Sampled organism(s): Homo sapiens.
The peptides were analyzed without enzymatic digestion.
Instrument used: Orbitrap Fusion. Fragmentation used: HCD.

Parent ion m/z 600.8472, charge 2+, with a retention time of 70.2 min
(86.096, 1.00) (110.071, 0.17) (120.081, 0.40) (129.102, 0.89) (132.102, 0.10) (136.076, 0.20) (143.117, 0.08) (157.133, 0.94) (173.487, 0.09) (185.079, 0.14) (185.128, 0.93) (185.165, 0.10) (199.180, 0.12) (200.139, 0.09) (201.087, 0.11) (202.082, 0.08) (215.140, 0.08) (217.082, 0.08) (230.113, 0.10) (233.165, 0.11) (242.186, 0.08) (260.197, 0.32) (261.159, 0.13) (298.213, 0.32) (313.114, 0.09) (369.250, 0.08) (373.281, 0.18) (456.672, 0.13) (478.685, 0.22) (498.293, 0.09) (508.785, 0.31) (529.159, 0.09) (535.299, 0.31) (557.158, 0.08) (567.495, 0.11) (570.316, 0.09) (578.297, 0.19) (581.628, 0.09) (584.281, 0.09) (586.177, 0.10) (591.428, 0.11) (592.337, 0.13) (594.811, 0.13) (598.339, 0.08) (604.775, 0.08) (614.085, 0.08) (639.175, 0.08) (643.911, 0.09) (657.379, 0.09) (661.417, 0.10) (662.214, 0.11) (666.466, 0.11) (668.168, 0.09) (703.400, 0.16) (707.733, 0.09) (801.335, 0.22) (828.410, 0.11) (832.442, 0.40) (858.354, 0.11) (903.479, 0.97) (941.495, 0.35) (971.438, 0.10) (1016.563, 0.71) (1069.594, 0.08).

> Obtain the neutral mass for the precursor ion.
1199.680 Da, found by subtracting 1.00728 from the m/z and multiplying the difference by 2.

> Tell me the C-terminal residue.
Residue: leucine or isoleucine (L/I).

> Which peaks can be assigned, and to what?
imm. L/I at 86.096, y1 at 132.102, a2 at 157.133, b2 at 185.128, int(AE) at 201.087, int(NS) at 202.082, int(SE) at 217.082, y2-H2O at 242.186, y2 at 260.197, b3 at 298.213, b4 at 369.250, y3 at 373.281, b5 at 498.293, y9++ at 508.785, b10++ at 535.299, p-NH3++ at 592.337, y6 at 703.400, b8 at 828.410, y7 at 832.442, y8 at 903.479, b9 at 941.495, y9 at 1016.563, b10 at 1069.594

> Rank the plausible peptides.
ALLAENSELKL
Probability: 99%
Close rivals: nothing close

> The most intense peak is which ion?
The ion imm. L/I accounts for m/z 86.096: the immonium ion of leucine or isoleucine.